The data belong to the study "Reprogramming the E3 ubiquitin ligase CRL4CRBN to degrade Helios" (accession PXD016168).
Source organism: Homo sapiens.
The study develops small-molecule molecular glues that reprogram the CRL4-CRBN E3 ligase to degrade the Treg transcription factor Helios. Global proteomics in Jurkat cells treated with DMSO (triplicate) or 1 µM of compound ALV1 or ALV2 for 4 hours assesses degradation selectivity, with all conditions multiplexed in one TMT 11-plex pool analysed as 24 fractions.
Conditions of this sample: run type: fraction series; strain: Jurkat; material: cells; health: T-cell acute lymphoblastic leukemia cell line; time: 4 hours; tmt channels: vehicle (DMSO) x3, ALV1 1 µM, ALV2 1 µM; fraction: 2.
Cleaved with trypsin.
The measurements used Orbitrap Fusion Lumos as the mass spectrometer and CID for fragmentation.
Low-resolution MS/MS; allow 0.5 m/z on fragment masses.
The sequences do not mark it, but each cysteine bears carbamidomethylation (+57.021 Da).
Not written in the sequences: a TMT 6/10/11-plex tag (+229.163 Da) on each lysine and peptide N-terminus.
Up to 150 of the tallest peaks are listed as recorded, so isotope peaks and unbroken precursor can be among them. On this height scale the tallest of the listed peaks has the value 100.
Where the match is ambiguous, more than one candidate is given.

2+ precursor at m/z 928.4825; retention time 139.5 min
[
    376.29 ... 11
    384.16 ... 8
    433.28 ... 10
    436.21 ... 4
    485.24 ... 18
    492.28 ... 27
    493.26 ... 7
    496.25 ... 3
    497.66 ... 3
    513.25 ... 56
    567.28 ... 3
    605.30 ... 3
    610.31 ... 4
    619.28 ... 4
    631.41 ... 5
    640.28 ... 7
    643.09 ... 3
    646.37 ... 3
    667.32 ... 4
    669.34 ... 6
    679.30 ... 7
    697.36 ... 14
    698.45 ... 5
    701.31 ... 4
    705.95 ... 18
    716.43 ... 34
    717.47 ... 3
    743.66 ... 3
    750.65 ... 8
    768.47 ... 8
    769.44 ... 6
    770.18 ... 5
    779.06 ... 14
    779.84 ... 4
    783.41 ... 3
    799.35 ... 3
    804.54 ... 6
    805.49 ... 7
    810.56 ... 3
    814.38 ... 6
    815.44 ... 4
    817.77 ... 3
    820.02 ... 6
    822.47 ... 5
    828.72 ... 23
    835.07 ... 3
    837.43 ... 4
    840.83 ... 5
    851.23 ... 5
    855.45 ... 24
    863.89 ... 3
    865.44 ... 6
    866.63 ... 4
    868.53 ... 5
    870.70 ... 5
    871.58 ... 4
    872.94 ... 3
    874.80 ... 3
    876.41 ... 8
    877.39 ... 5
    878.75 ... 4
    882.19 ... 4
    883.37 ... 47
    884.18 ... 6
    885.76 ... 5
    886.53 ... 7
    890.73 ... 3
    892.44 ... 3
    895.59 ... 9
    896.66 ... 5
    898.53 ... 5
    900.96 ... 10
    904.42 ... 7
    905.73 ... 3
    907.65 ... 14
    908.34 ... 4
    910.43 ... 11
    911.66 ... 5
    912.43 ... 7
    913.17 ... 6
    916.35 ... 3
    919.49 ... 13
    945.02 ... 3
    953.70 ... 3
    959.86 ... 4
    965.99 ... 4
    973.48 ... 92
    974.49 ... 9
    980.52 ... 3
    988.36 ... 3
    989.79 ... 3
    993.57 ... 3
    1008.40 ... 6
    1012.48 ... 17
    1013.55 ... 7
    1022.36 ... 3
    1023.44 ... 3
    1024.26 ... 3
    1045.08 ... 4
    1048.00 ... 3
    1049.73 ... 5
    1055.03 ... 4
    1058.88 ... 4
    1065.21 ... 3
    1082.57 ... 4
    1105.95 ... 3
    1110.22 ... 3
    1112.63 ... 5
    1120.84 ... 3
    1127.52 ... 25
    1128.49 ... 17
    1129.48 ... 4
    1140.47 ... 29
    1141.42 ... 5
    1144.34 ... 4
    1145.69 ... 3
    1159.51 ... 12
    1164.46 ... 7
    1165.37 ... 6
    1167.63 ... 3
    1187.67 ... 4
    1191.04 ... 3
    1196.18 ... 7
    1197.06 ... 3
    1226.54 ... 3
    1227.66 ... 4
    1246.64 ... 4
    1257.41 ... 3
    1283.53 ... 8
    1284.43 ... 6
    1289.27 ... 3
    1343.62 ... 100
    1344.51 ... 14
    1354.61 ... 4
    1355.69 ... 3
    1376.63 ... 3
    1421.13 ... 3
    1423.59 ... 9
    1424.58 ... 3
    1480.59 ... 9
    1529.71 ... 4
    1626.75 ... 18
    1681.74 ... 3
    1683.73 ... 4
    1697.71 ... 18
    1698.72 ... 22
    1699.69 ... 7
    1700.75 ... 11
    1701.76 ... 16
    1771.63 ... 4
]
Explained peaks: 376.29 is y1 | 384.16 is b2 | 433.28 is y2 | 485.24 is a3 | 513.25 is b3 | 610.31 is b4 | 619.28 is y3 | 669.34 is a5 | 679.30 is b5-H2O | 697.36 is b5 | 716.43 is y4 | 717.47 is y4 isotope | 855.45 is a6 | 865.44 is b6-H2O | 866.63 is b6-H2O isotope | 876.41 is y5 | 877.39 is y5 isotope | 883.37 is b6 | 884.18 is b6 isotope | 919.49 is precursor-H2O++ | 973.48 is y6 | 974.49 is y6 isotope | 980.52 is b7 | 1140.47 is b8 | 1141.42 is b8 isotope | 1159.51 is y7 | 1246.64 is y8 | 1343.62 is y9 | 1344.51 is y9 isotope | 1423.59 is b10 | 1424.58 is b10 isotope | 1480.59 is b11 | 1529.71 is y11
Proposed sequence: PGEPSWPCPWGK, probability 99%
PTMs: only the fixed ones; Chemical formula: C81[13C]8H128N18[15N]2O21S; Calculated mass: 1854.9493 Da; Error: +0.6 ppm; Explained intensity: 45%; Cleavages seen: 11 of 11; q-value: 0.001; Protein match: Cysteine--tRNA ligase, cytoplasmic (CARS1, P49589); Taxon: Homo sapiens; Stretches of unproven order: none